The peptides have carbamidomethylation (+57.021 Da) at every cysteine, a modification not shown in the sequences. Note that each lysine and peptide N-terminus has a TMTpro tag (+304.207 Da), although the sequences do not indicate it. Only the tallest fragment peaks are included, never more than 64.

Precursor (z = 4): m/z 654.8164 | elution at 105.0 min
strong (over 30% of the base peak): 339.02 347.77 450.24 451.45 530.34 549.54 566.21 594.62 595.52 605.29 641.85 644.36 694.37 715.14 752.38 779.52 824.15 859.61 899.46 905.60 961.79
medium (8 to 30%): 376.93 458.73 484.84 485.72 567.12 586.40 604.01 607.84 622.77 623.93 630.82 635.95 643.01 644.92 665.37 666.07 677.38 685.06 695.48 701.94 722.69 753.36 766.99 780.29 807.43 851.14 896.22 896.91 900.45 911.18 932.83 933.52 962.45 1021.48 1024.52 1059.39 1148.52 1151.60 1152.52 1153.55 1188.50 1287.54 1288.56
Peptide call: GNEFFCEVDEDYIQDK (confidence 99%)
PTMs: only the fixed ones; Mass error: +0.7 ppm; Matched intensity: 63%; Cleavages seen: 12 of 15; Neutral mass: 2615.236 Da; Residues the ladder does not order: G1-E3, E10-D11
Ion assignments: 347.77 (y3²⁺), 451.45 (y1), 485.72 (y5²⁺), 566.21 (y2), 567.12 (y2+i), 605.29 (b3), 607.84 (y7²⁺), 644.36 (b8²⁺), 665.37 (y8²⁺), 677.38 (y3-NH3), 694.37 (y3), 695.48 (y3+i), 701.94 (b9²⁺), 715.14 (y9²⁺), 752.38 (b4), 753.36 (b4+i), 779.52 (y10²⁺), 807.43 (y4), 824.15 (b11²⁺), 859.61 (y11²⁺), 899.46 (b5), 900.45 (b5+i), 905.60 (b12²⁺), 932.83 (y12²⁺), 961.79 (b13²⁺), 1059.39 (b6), 1188.50 (b7), 1287.54 (b8), 1288.56 (b8+i)

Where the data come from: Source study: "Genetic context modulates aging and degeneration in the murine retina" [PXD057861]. Taxon: Mus musculus. Experimental condition: material: retina; mixed conditions: nine mouse strains at 4, 12 and 18 months, both sexes, plus pooled carrier channel. The protein sample was treated with trypsin for digestion. Instrument: Orbitrap Eclipse; fragmentation: CID. Fragments were measured at unit resolution, so match them within 0.5 m/z.